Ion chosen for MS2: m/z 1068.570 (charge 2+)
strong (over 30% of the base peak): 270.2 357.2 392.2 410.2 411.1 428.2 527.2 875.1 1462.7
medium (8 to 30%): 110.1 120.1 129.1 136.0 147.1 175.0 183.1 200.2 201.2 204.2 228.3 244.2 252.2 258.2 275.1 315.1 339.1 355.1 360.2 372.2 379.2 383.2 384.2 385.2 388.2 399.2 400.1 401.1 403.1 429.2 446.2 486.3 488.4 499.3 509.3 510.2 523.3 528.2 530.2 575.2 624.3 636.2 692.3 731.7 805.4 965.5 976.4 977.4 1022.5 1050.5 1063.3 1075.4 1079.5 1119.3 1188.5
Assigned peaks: 147.1 (y1), 204.2 (y2), 275.1 (y3), 388.2 (y4), 624.3 (y6), 965.5 (y9), 1022.5 (y10), 1079.5 (y11), 1462.7 (y15), 805.4 (y16^2), 270.2 (b2), 357.2 (b3), 428.2 (b4), 527.2 (b5), 875.1 (b17^2), 129.1 (y1-H2O), 258.2 (y3-NH3), 252.2 (b2-H2O), 339.1 (b3-H2O), 410.2 (b4-H2O), 509.3 (b5-H2O), 400.1 (a4), 499.3 (a5), 110.1 (imm(H)), 120.1 (imm(F)), 411.1 (b4-H2O isotope), 429.2 (b4 isotope), 528.2 (b5 isotope)
Possible peptides:
1) [+42.0106]-LNSAVFPSAQGGPLMHVIAGK [85%]
Modified residues: acetylation on the N-terminus
Theoretical neutral mass: 2135.1197 Da
Backbone bonds with an ion: 13 of 20
Residues whose order the peaks leave open: L1-N2, P7-Q10, P13-M15, H16-V17

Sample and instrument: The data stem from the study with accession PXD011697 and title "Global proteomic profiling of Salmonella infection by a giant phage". This one is from Salmonella phage SPN3US. Conditions of this sample: material: cells; medium: M9CA medium with glucose. Enzyme: trypsin. Data acquired on Orbitrap Fusion Lumos. Low-resolution MS/MS; allow 0.5 m/z on fragment masses.